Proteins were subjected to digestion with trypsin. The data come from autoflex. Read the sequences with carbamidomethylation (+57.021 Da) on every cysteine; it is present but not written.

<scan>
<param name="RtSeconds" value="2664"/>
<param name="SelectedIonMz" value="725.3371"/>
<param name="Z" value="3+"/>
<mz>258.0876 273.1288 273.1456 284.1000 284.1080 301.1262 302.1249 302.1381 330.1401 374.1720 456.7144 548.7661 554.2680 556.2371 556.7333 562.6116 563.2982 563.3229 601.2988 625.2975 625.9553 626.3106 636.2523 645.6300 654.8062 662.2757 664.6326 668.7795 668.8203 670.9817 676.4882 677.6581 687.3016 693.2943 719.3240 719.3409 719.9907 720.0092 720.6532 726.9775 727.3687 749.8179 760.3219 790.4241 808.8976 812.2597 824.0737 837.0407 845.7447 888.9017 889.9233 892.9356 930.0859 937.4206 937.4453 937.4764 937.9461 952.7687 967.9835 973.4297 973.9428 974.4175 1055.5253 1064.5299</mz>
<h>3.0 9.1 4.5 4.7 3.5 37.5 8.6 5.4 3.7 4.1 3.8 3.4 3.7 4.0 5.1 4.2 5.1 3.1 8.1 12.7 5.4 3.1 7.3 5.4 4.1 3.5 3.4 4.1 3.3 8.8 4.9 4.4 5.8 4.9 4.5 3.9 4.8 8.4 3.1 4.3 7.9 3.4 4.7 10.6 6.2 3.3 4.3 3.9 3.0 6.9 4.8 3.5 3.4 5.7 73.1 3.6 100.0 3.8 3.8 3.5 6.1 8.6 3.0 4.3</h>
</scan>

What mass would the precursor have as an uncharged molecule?
2172.989 Da, obtained as 3 × (m/z − 1.00728).

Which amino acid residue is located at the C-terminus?
Arginine, symbol R.

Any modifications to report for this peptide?
No, none to report.

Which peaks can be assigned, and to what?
[(273.1456, "y5-H2O^2"), (301.1262, "b2"), (556.2371, "b9^2"), (563.2982, "y5"), (625.2975, "y16^3"), (636.2523, "b10^2"), (670.9817, "y17^3"), (719.3409, "p-H2O^3"), (727.3687, "y13^2"), (749.8179, "b12^2"), (790.4241, "y7"), (808.8976, "y14^2"), (888.9017, "y15^2"), (937.4453, "y16^2"), (937.9461, "y16^2 iso1"), (974.4175, "b8")]

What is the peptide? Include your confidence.
YHPCYPGVHCINLSPGFR
Match confidence: 0.99